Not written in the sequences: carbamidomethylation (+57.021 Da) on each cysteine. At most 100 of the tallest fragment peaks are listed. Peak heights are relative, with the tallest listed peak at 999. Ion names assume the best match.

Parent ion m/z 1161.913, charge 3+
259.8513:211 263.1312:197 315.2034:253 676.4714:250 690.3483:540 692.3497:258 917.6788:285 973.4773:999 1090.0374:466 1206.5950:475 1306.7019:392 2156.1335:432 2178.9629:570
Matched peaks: 315.20 = y3+, 690.35 = y6+, 973.48 = y8+, 1090.04 = y19++
Top candidate: VAFAGYATPATGVVPPSIAYAQSYQPWPYDPAK
Estimated probability: 60%
Other contenders: none of these - 40%

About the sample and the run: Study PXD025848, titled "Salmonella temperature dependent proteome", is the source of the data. The sample is from Salmonella enterica subsp. enterica serovar Typhimurium str. 14028S. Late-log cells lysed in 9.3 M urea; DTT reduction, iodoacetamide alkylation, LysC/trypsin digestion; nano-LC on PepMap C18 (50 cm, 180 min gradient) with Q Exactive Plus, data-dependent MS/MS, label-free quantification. Sample details: strain: 14028s (NCTC 12023); genotype: wild type; material: whole cell lysate; treatment: growth temperature 20 °C; medium: LB medium. Protease for the digest: trypsin.